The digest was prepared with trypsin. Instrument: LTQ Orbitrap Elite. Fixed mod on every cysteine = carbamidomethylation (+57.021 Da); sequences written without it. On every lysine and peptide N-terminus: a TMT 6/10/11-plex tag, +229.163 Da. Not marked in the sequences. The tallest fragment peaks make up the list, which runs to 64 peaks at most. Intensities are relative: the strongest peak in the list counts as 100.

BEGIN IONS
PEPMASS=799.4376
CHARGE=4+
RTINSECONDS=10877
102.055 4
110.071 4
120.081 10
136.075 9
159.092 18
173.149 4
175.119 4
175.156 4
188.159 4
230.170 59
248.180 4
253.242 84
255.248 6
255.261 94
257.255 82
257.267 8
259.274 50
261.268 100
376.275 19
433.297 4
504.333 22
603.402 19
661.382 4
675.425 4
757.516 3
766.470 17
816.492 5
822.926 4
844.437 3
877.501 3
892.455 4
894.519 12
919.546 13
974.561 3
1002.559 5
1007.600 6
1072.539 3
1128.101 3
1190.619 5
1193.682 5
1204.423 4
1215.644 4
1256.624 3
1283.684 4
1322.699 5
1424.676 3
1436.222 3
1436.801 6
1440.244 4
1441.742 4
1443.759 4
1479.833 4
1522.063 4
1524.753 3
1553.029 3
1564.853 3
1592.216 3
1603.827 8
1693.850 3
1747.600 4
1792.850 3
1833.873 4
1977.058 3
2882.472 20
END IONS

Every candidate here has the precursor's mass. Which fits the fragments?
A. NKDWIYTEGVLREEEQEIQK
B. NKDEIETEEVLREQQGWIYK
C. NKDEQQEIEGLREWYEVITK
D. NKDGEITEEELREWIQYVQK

The answer is D. Matches (b and y ions) = 4 for A, 3 for B, 3 for C and 10 for D.

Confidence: almost certain, 99%
Interpreted peaks: 230.17 tag ion | 504.33 y(2) | 376.28 y(1) | 603.40 y(3) | 159.09 W immonium | 766.47 y(4) | 894.52 y(5) | 136.08 Y immonium | 1603.83 b(10) | 1007.60 y(6) | 816.49 b(3) | 1002.56 b(5) | 1193.68 y(7) | 102.06 E immonium | 974.56 a(5) | 877.50 y(5)-NH3